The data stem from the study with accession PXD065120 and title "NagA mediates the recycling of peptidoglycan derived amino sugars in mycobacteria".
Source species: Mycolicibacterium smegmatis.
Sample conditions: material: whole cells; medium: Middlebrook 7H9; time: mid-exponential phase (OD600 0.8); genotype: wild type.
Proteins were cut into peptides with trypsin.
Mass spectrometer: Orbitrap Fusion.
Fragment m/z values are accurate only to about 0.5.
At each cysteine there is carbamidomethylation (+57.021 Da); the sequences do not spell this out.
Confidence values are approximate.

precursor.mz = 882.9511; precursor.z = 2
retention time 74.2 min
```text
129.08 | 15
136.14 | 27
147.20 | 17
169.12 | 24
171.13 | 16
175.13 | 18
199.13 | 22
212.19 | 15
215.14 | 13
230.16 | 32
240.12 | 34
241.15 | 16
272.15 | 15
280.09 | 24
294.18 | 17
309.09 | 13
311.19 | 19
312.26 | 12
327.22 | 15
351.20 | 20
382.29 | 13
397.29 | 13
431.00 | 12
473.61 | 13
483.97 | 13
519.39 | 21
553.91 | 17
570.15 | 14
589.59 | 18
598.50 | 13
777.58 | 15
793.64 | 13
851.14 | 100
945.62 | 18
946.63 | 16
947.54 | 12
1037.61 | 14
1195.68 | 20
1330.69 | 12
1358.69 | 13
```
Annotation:
147.20 → y1 +K
294.18 → y2 +M[Oxidation]
570.15 → y4 +YL
272.15 → b2 +DR
483.97 → b10^2
1037.61 → b11 +A
519.39 → b11^2
1195.68 → b13 +SA
598.50 → b13^2
1358.69 → b14 +Y
129.08 → y1-18
311.19 → b3-18
1330.69 → a14
136.14 → imm. Y
Peptide call: DRGIGGPIEAASAYLM[Oxidation]K
Probability: 0.90
Competing matches: -
Chemical formula: C76H125N21O25S | Calculated mass: 1763.8876 Da | Matched intensity: 30% | Bond coverage: 7 of 16 | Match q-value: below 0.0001 | Measured neutral mass: 1763.888 Da | Order not shown by the fragments: D1-R2, G3-A10, S12-A13